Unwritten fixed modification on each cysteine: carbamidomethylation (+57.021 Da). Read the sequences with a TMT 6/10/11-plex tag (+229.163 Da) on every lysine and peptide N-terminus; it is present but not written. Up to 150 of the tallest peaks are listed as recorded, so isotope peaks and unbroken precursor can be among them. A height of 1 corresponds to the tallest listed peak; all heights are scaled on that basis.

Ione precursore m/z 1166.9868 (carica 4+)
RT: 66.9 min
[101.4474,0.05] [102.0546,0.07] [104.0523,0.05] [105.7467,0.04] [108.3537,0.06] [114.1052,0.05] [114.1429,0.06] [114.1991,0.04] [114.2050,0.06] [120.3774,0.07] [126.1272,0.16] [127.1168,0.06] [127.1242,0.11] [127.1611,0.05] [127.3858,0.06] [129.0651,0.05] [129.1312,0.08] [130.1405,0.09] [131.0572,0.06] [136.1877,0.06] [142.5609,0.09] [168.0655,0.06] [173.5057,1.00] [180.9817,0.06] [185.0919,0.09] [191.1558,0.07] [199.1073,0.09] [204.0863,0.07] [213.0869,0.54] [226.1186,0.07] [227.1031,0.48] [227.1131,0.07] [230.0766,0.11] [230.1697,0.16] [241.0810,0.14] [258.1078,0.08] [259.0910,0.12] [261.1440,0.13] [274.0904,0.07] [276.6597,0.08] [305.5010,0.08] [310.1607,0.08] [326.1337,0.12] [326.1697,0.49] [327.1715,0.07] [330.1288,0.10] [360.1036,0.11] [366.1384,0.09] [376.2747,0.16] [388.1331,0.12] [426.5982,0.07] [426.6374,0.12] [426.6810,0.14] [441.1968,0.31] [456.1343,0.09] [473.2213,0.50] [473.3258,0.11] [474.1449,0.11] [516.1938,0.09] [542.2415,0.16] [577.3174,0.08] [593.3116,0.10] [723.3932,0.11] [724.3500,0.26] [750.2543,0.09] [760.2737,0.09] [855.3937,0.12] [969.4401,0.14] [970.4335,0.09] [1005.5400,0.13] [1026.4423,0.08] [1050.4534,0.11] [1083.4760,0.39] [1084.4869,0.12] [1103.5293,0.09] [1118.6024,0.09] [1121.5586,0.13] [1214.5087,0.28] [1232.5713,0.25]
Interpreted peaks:
261.1440,y2 +LE
473.2213,y4 +PD
593.3116,b3 +FSE
724.3500,b4 +M
855.3937,b5 +M
969.4401,b6 +N
1083.4760,b7 +N
1214.5087,b8 +M
230.0766,int GGD
326.1697,int DLP
330.1288,int DVD
360.1036,int DED
441.1968,int PEVD
102.0546,E immonium
104.0523,M immonium
230.1697,intact tag
126.1272,reporter
127.1242,reporter
129.1312,reporter
130.1405,reporter
327.1715,int DLP iso1
1084.4869,b7 iso1
Peptide call: FSEMMNNMGGDEDVDLPEVDGADDDSQDSDDEKMPDLE (uncertain)
Measured neutral mass: 4663.918 Da

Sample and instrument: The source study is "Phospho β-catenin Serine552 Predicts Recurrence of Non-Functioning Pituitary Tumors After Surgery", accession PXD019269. The biological source of the sample is Homo sapiens. Recorded for this sample: material: pituitary tumour tissue; clinical group: non-functioning pituitary tumour; extract: TiO2 phosphopeptide enrichment; tmt channels: non-invasive/non-recurrent (126), invasive (127, 129), recurrent (130); fraction: bRPLC fraction 12. Digestion: trypsin. Mass spectrometer LTQ Orbitrap, fragmentation HCD.